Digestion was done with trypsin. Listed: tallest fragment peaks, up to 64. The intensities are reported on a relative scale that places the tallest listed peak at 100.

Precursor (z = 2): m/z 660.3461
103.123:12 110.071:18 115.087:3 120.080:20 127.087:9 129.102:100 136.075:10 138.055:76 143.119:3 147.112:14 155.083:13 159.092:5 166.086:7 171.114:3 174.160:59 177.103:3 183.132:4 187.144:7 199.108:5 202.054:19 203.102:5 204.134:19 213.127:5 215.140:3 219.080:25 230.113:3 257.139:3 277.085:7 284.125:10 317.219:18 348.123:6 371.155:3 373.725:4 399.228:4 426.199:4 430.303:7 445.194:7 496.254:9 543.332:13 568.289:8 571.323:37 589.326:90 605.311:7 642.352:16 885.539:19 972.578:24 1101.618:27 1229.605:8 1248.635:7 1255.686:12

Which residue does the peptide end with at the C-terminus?
Lysine, symbol K.

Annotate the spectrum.
129.102 = y1-H2O | 147.112 = y1 | 155.083 = b2-CH4SO | 204.134 = y2 | 219.080 = b2 | 284.125 = b3-CH4SO | 317.219 = y3 | 348.123 = b3 | 371.155 = b4-CH4SO | 399.228 = int AVDL | 430.303 = y4 | 885.539 = y9 | 972.578 = y10 | 1101.618 = y11

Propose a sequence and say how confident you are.
AM(ox)ESGAVDLILGK (99%)

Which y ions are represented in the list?
y1, y2, y3, y4, y9, y10 and y11.

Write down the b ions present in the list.
b2 and b3.